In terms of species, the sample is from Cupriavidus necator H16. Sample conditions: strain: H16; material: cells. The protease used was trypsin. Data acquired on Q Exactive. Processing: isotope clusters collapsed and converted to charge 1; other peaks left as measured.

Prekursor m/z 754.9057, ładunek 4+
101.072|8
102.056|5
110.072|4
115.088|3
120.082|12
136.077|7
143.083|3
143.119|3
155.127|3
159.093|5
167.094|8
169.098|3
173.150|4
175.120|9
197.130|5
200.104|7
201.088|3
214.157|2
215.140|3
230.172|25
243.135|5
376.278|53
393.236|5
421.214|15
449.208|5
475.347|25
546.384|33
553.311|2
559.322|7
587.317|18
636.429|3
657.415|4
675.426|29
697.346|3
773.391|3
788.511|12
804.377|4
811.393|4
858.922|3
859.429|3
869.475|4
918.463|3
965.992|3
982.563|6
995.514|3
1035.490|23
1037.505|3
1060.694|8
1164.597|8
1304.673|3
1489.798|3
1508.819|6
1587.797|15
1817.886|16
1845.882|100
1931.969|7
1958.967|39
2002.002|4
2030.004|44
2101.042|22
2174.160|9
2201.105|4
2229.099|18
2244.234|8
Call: (+229.16)-YH(+57.02)WFDIRPADEELAAQLEAVK(+229.16) [fairly high]
Modifications: a TMT 6/10/11-plex tag on the N-terminus, carbamidomethylation on H2 and a TMT 6/10/11-plex tag on K21
Theoretical neutral mass: 3015.5860 Da
Precursor error: +2.5 ppm
Bond coverage: 16 of 20
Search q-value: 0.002
From protein: DNA-directed RNA polymerase subunit beta (rpoB, Q0K606)
Species: Cupriavidus necator
Observed mass: 3015.594 Da
Order taken from the database: F4-D5, I6-R7, P8-D10
Ions assigned:
101.072|8 immonium Q
102.056|5 immonium E
110.072|4 immonium H
115.088|3 internal-AA-CO
120.082|12 immonium F
136.077|7 immonium Y
143.083|3 internal-AA
143.119|3 n/a
155.127|3 n/a
159.093|5 immonium W
167.094|8 n/a
169.098|3 internal-PA
173.150|4 n/a
175.120|9 n/a
197.130|5 n/a
200.104|7 internal-AQ
201.088|3 internal-EA
214.157|2 n/a
215.140|3 internal-EL-CO
230.172|25 intact tag
243.135|5 internal-EL
376.278|53 y1
393.236|5 b1
421.214|15 n/a
449.208|5 n/a
475.347|25 y2
546.384|33 y3
553.311|2 n/a
559.322|7 a2
587.317|18 b2
636.429|3 n/a
657.415|4 y4-H2O
675.426|29 y4
697.346|3 n/a
773.391|3 b3
788.511|12 y5
804.377|4 n/a
811.393|4 n/a
858.922|3 b11^2
859.429|3 b11^2 13C
869.475|4 n/a
918.463|3 n/a
965.992|3 n/a
982.563|6 y16-H2O^2
995.514|3 n/a
1035.490|23 b5
1037.505|3 n/a
1060.694|8 n/a
1164.597|8 n/a
1304.673|3 b7
1489.798|3 n/a
1508.819|6 n/a
1587.797|15 b10
1817.886|16 a12
1845.882|100 b12
1931.969|7 n/a
1958.967|39 b13
2002.002|4 a14
2030.004|44 b14
2101.042|22 b15
2174.160|9 n/a
2201.105|4 a16
2229.099|18 b16
2244.234|8 y18